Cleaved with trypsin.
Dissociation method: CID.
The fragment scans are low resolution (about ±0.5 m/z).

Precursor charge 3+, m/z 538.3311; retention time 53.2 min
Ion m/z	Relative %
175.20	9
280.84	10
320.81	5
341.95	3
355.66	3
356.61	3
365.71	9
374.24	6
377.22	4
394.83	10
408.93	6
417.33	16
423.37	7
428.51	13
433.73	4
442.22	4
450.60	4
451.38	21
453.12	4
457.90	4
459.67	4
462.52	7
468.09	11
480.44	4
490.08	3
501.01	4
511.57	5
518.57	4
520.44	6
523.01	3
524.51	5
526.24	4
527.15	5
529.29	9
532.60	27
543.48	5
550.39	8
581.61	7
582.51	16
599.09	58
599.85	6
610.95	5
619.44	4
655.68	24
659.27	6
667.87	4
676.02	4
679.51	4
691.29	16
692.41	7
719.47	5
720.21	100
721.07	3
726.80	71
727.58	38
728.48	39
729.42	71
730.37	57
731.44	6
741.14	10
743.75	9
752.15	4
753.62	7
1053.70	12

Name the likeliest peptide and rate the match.
(tmtpro)-VRPLLPSELER (prob. 85%)

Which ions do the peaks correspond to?
* 175.20 = y(1)
* 280.84 = b(2) 2+
* 365.71 = y(6) 2+
* 417.33 = y(3)
* 529.29 = y(4)-NH3
* 543.48 = b(2)-NH3
* 599.09 = b(8) 2+
* 655.68 = b(9) 2+
* 720.21 = b(10) 2+
* 753.62 = b(4)-NH3
* 1053.70 = y(9)